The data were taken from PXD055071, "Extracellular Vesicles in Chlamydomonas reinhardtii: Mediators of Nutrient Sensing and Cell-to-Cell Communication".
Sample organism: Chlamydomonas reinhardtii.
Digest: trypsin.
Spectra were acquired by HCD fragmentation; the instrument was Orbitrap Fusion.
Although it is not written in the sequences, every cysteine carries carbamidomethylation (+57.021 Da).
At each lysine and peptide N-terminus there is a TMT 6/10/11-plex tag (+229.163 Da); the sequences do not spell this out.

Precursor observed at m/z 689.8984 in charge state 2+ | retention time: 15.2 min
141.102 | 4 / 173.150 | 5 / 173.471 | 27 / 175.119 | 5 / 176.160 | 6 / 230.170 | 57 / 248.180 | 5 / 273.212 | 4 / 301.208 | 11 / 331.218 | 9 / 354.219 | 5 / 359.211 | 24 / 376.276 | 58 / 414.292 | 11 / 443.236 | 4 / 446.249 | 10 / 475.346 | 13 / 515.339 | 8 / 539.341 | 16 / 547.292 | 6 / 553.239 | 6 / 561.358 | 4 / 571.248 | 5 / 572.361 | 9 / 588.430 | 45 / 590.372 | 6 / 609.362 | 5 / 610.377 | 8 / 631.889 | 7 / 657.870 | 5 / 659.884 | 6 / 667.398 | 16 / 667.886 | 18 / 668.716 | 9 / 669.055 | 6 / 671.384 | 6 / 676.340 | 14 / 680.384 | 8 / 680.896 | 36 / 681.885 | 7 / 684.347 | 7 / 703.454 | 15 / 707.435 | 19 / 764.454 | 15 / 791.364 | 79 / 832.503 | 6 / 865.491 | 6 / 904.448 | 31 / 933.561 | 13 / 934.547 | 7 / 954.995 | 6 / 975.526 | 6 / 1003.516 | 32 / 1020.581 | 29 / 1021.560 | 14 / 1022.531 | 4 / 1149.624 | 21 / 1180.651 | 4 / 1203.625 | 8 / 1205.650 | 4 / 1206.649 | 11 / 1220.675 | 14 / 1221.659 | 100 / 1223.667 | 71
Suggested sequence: ESTEDLVK
How sure: confident, 99%
Modifications: only the fixed ones | Molecular formula: C54[13C]8H105N11[15N]2O21 | Theoretical neutral mass: 1377.7757 Da | Error: +4.7 ppm | Backbone bonds with an ion: 7 of 7 | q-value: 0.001 | Protein's organism: Chlamydomonas reinhardtii
What each peak is:
  230.170 tag ion
  331.218 a1
  359.211 b1
  376.276 y1
  446.249 b2
  475.346 y2
  547.292 b3
  588.430 y3
  676.340 b4
  680.896 parent-H2O(2+)
  703.454 y4
  791.364 b5
  832.503 y5
  904.448 b6
  933.561 y6
  975.526 a7
  1003.516 b7
  1020.581 y7